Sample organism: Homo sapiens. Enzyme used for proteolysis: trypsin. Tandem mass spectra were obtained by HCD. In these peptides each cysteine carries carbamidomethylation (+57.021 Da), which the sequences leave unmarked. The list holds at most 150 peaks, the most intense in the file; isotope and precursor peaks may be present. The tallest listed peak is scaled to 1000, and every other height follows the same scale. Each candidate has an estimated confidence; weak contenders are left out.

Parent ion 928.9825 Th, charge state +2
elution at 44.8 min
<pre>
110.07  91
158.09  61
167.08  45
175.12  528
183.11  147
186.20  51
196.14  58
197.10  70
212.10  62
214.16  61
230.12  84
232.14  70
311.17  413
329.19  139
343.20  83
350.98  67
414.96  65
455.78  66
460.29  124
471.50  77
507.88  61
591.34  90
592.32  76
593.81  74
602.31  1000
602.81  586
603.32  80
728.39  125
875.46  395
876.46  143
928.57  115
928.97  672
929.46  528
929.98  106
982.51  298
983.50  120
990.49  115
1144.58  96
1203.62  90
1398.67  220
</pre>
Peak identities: imm(H) at 110.07, y1-NH3 at 158.09, y1 at 175.12, b2-H2O at 183.11, internal TQ-H2O at 212.10, internal TQ at 230.12, b3-H2O at 311.17, b3 at 329.19, internal TQL at 343.20, y4 at 460.29, y5 at 591.34, y10-NH3++ at 593.81, y10++ at 602.31, y10++ iso1 at 602.81, y10++ iso2 at 603.32, y6 at 728.39, y7 at 875.46, y7 iso1 at 876.46, b9 at 982.51, y8 at 990.49, y10 at 1203.62, y12-NH3 at 1398.67
Sequence: VTQLPN(deam)GRDFHMSVVR, 99%
PTMs: deamidation on N6; Calculated monoisotopic mass: 1855.9363 Da; Intensity explained: 67%; Bonds covered: 8 of 15; Protein's organism: Homo sapiens; Precursor neutral mass: 1855.950 Da; Order taken from the database: V1-Q3, L4-N6, G7-R8, S13-V15